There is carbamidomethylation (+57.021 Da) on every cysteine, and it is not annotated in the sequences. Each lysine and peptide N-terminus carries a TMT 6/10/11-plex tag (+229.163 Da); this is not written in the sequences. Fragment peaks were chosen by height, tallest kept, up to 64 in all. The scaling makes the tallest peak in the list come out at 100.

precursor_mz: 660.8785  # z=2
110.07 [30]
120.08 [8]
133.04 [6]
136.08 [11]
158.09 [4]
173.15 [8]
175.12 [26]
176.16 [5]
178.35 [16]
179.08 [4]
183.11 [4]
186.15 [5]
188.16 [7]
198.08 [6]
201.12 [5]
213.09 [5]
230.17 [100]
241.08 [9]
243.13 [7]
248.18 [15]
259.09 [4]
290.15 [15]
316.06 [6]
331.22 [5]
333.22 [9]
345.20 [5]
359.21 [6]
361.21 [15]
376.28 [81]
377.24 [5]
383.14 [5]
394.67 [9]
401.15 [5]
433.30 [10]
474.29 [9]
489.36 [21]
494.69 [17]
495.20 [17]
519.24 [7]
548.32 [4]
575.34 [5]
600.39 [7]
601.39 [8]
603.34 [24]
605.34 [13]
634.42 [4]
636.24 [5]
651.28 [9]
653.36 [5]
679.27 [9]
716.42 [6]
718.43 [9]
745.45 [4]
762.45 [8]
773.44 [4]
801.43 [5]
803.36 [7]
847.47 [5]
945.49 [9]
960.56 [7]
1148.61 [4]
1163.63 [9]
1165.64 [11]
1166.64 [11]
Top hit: MLEIGGDK (highly likely, 90%)
Modifications: only the fixed ones | Formula: C52[13C]8H103N11[15N]2O17S | Precursor error: -7.6 ppm | Share of listed intensity explained: 42% | Cleavages seen: 6 of 7 | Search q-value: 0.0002 | Protein match: Electroneutral sodium bicarbonate exchanger 1 (SLC4A8, Q2Y0W8) | Location: 1032-1039 | Precursor neutral mass: 1319.742 Da | Residues whose order the peaks leave open: G6-D7
Peaks accounted for:
110.07 [30] [?]
120.08 [8] [?]
133.04 [6] [?]
136.08 [11] [?]
158.09 [4] [?]
173.15 [8] [?]
175.12 [26] [?]
176.16 [5] [?]
178.35 [16] [?]
179.08 [4] [?]
183.11 [4] [?]
186.15 [5] [?]
188.16 [7] [?]
198.08 [6] [?]
201.12 [5] [?]
213.09 [5] [?]
230.17 [100] [whole tag]
241.08 [9] [?]
243.13 [7] [?]
248.18 [15] [?]
259.09 [4] [?]
290.15 [15] [?]
316.06 [6] [?]
331.22 [5] [?]
333.22 [9] [a1]
345.20 [5] [?]
359.21 [6] [?]
361.21 [15] [b1]
376.28 [81] [y1]
377.24 [5] [?]
383.14 [5] [?]
394.67 [9] [?]
401.15 [5] [?]
433.30 [10] [?]
474.29 [9] [b2]
489.36 [21] [?]
494.69 [17] [?]
495.20 [17] [?]
519.24 [7] [?]
548.32 [4] [y3]
575.34 [5] [a3]
600.39 [7] [?]
601.39 [8] [?]
603.34 [24] [b3]
605.34 [13] [y4]
634.42 [4] [?]
636.24 [5] [?]
651.28 [9] [?]
653.36 [5] [?]
679.27 [9] [?]
716.42 [6] [b4]
718.43 [9] [y5]
745.45 [4] [a5]
762.45 [8] [?]
773.44 [4] [b5]
801.43 [5] [?]
803.36 [7] [?]
847.47 [5] [y6]
945.49 [9] [b7]
960.56 [7] [y7]
1148.61 [4] [?]
1163.63 [9] [?]
1165.64 [11] [?]
1166.64 [11] [?]

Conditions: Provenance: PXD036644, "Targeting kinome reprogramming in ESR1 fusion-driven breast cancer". Organisms in this study: Homo sapiens and Mus musculus. The study profiles proteome, phosphoproteome and enriched kinome of estrogen receptor-positive breast cancer patient-derived xenograft tumors, including ESR1 fusion-driven models, to find kinase reprogramming that could be targeted. Tumors were compared in multiplexed TMT experiments with deep fractionation and by targeted kinobead assays. Sample conditions: material: patient-derived xenograft tumor; clinical group: ER-positive breast cancer; fraction: 04. Proteolysis was carried out with trypsin. The spectra come from LTQ Orbitrap, and fragmentation was by HCD.